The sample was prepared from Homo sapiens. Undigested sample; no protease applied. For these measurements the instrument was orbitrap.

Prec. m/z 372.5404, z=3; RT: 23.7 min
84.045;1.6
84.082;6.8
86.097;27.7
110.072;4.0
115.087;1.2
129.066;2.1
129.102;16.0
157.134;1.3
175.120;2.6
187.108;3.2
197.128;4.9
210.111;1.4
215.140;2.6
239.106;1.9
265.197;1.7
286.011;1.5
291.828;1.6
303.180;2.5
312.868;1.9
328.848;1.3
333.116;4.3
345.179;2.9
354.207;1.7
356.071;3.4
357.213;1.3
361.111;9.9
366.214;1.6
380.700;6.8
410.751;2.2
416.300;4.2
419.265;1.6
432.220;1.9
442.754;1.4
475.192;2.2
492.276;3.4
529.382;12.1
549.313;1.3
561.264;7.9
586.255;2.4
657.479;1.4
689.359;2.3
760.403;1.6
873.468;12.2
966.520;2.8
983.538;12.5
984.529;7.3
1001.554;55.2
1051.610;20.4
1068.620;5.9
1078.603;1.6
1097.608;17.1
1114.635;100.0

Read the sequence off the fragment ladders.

The precursor ion at m/z 372.5404 carries charge 3+, so its neutral mass is 1114.599 Da.

y series, C-terminal end first, starting from the mass of water plus a proton (19.018):
y1 175.120: +156.102 = R
y2 303.180: +128.060 = Q
y3 432.220: +129.040 = E
y4 561.264: +129.044 = E
y5 689.359: +128.095 = K
y6 760.403: +71.044 = A
y7 873.468: +113.065 = L/I
From the end of the y ladder to the whole peptide (MH+): 242.14 = perhaps E + L/I, or K + N (order unknown)

The steps fix (242.14 Da)LAKEEQR, where a mass stands for residues that they leave open. Mass does not tell L from I, so L stands for either.

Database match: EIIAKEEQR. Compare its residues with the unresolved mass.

EI weighs 242.127, for the gap of 242.14.
Its calculated mass is 1114.598 Da, and the precursor gives 1114.599.

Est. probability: 99%
What each peak is:
y_1 +R 175.120
y_2 +Q 303.180
y_3 +E 432.220
y_4 +E 561.264
y_5 +K 689.359
y_5²⁺ 345.179
y_6 +A 760.403
y_6²⁺ 380.700
y_7 +I 873.468
a_2 215.140
immonium E-H2O 84.045
immonium K-NH3 84.082
immonium L/I 86.097